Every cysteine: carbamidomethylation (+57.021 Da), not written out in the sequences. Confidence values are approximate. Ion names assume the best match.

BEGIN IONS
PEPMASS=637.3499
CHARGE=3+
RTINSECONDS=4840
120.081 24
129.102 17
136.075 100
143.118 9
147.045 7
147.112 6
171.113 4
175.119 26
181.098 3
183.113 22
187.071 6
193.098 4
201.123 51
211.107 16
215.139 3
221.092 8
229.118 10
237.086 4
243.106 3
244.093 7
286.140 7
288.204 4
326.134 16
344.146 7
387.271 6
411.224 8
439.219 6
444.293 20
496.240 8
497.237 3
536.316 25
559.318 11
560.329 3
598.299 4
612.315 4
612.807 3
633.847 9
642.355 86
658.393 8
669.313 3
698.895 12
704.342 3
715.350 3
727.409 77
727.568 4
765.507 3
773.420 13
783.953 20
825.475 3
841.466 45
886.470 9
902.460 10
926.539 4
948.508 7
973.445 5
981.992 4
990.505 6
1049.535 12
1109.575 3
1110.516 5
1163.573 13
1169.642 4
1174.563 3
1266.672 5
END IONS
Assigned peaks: 175.119 (y_1 +R), 288.204 (y_2 +L), 387.271 (y_3 +V), 536.316 (y_9²⁺), 642.355 (y_11²⁺ +PD), 698.895 (y_12²⁺ +I), 727.409 (y_13²⁺ +G), 783.953 (y_14²⁺ +I), 841.466 (y_15²⁺ +D), 229.118 (b_2 +EV), 344.146 (b_3 +D), 926.539 (y_8-NH3), 1169.642 (y_10-NH3), 1266.672 (y_11-NH3), 633.847 (y_11-NH3²⁺), 211.107 (b_2-H2O), 326.134 (b_3-H2O), 439.219 (b_4-H2O), 496.240 (b_5-H2O), 201.123 (a_2), 143.118 (internal-IG-CO), 171.113 (internal-IG), 244.093 (internal-DQ), 286.140 (internal-DIG)
Assignment: EVDIGIPDQTGRLEVLR
Confidence: firm, 99%
Competing matches: none found
Modifications: none
Monoisotopic mass: 1909.0269 Da
Explained intensity: 55%
Cleavages seen: 9 of 16

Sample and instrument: The enzyme used for digestion was trypsin. Data acquired on Q Exactive HF.